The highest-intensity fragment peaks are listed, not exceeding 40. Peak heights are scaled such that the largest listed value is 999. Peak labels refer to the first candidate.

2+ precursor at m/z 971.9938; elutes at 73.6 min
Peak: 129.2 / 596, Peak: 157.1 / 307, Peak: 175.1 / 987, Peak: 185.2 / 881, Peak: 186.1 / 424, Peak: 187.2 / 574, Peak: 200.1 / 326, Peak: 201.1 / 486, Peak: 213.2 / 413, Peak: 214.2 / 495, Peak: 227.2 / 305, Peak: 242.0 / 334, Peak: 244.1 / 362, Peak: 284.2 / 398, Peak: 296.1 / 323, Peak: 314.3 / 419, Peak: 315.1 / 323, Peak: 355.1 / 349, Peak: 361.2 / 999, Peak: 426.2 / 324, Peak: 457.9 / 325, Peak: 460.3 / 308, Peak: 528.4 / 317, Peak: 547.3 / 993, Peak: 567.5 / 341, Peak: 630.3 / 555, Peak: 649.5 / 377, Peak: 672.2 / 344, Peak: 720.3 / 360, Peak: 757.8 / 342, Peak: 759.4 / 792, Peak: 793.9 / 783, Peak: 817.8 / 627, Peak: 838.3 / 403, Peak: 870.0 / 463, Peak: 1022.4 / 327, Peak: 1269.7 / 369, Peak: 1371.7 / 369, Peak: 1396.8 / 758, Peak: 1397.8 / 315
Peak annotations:
175.1 y1 +R
361.2 y2 +W
547.3 y4 +GE
759.4 y6 +PD
630.3 y11++
201.1 b2 +IS
314.3 b3 +L
1396.8 b14
157.1 y1-H2O
296.1 b3-H2O
1397.8 b14 iso1
Top hit: ISLAVAEMAAARPDGEWR
Est. probability: 0.90
PTMs: none
Elemental formula: C84H135N25O26S
Theoretical neutral mass: 1941.9731 Da
Protein match: Thioesterase (MSMEI_3819, I7G3W4)
Residues: 86-103
Taxon: Mycolicibacterium smegmatis
Residues the ladder does not order: I1-S2, A4-E7, M8-R12, P13-D14, G15-E16

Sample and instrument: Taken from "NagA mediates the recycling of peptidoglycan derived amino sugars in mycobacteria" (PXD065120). Biological source: Mycolicibacterium smegmatis. Sample details: material: whole cells; medium: Middlebrook 7H9; time: mid-exponential phase (OD600 0.8); genotype: wild type. Protease for the digest: trypsin. Which instrument? Orbitrap Fusion. Fragment tolerance: 0.5 m/z.